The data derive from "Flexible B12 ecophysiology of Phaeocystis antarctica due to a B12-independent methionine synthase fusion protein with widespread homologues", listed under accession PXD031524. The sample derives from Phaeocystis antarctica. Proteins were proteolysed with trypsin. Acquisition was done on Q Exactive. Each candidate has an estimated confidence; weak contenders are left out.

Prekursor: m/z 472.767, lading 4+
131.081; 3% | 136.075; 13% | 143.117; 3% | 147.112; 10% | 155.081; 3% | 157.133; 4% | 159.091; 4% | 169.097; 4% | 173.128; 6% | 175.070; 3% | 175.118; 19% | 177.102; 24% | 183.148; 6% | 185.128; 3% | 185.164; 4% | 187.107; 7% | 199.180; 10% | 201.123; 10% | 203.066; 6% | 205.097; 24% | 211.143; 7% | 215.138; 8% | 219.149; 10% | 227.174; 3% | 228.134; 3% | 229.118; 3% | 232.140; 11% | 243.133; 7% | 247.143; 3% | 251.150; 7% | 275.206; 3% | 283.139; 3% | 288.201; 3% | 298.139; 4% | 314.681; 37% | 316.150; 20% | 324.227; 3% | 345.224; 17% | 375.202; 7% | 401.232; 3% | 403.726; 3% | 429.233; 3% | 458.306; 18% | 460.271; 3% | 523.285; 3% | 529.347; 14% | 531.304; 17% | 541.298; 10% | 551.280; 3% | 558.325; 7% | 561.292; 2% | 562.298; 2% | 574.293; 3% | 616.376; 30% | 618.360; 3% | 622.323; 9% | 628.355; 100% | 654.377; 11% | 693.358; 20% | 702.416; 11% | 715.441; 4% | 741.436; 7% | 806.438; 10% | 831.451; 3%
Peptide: DSKPILISDLLAAEM[Oxidation]KK
Confidence: 0.99
Not ruled out: none in contention
Mods: oxidation on M15
Molecular formula: C83H146N20O27S
Theoretical neutral mass: 1887.0387 Da
Matched intensity: 16%
Bond coverage: 11 of 16
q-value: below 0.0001
Protein's organism: Phaeocystis antarctica
Measured neutral mass: 1887.039 Da
Order not fixed by the main ion series: D1-S2, K3-I5, S8-D9, E14-M15
Peak labels:
693.36	y6
654.38	b6
541.30	b5
147.11	y1
806.44	y7
622.32	y5
558.33	y5-CH4SO
203.07	b2
403.73	y7++
175.07	a2
523.29	b5-H2O
551.28	y4
275.21	y2
460.27	y8++
561.29	y10++